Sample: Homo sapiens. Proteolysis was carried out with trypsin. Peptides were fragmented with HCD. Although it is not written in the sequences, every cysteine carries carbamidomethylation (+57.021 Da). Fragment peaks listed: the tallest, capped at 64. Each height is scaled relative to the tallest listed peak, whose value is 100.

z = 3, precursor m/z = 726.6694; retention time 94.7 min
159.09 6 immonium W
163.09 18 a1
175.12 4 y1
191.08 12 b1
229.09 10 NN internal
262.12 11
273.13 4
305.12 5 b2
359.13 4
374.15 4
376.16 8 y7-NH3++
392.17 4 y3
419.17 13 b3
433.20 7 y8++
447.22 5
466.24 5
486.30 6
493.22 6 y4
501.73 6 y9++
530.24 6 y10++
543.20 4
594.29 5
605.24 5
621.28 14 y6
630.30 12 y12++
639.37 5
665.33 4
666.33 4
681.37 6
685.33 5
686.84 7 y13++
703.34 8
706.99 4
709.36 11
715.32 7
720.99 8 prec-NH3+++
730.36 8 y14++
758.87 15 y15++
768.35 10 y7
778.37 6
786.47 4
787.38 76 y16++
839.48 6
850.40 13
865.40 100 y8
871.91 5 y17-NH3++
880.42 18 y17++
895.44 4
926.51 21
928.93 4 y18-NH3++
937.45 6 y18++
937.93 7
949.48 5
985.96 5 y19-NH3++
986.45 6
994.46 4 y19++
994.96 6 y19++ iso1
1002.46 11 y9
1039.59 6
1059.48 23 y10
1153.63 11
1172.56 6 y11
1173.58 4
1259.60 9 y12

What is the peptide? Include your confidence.
#1 [+43.0058]-FNNWGGSLSLGHPFGATGCR, 99%

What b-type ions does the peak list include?
b1, b2 and b3.

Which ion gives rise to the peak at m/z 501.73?
At m/z 501.73: y9++, corresponding to the last 9 residues (HPFGATGCR), charge 2+.

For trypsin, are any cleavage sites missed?
There are none.